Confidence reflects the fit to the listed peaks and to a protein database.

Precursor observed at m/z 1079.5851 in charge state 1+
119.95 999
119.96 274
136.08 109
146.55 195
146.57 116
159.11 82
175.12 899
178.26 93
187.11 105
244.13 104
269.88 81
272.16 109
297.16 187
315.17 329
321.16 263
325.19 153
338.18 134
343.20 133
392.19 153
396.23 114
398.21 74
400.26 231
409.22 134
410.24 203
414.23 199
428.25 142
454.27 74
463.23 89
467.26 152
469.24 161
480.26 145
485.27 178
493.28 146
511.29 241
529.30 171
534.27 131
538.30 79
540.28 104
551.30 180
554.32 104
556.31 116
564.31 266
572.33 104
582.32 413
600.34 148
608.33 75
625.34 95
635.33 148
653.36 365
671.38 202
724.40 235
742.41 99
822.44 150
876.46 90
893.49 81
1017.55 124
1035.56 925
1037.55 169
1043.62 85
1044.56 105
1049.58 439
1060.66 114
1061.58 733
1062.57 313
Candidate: SVAGLTAAAYR [firm, 99%]
Molecular formula: C47H78N14O15
Calculated monoisotopic mass: 1078.5771 Da
Mass error: +0.7 ppm
Matched intensity: 49%
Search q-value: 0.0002
Protein match: NADH dehydrogenase [ubiquinone] 1 alpha subcomplex subunit 11 (NDUFA11, Q86Y39)
Neutral mass: 1078.578 Da
Order not fixed by the main ion series: S1-V2
Peaks accounted for:
119.95 999 ?
119.96 274 ?
136.08 109 immonium Y
146.55 195 ?
146.57 116 ?
159.11 82 a2
175.12 899 y1
178.26 93 ?
187.11 105 b2
244.13 104 int TAA
269.88 81 ?
272.16 109 int GLT
297.16 187 ?
315.17 329 b4
321.16 263 ?
325.19 153 ?
338.18 134 y2
343.20 133 int AGLT
392.19 153 ?
396.23 114 ?
398.21 74 ?
400.26 231 a5
409.22 134 y3
410.24 203 b5-H2O
414.23 199 ?
428.25 142 b5
454.27 74 ?
463.23 89 ?
467.26 152 ?
469.24 161 ?
480.26 145 y4
485.27 178 ?
493.28 146 ?
511.29 241 b6-H2O
529.30 171 b6
534.27 131 y5-NH3
538.30 79 ?
540.28 104 ?
551.30 180 y5
554.32 104 ?
556.31 116 ?
564.31 266 ?
572.33 104 ?
582.32 413 b7-H2O
600.34 148 b7
608.33 75 ?
625.34 95 ?
635.33 148 ?
653.36 365 b8-H2O
671.38 202 b8
724.40 235 b9-H2O
742.41 99 b9
822.44 150 y8
876.46 90 y9-NH3
893.49 81 y9
1017.55 124 ?
1035.56 925 ?
1037.55 169 ?
1043.62 85 ?
1044.56 105 ?
1049.58 439 ?
1060.66 114 ?
1061.58 733 prec-H2O
1062.57 313 prec-NH3

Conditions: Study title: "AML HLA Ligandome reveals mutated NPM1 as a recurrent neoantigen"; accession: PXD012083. The biological source of the sample is Homo sapiens. Conditions of this sample: clinical group: acute myeloid leukemia; extract: HLA-bound peptides (immunoprecipitation). Was there a digestion step? No, the peptides were measured without protease treatment. Method used for fragmentation: HCD.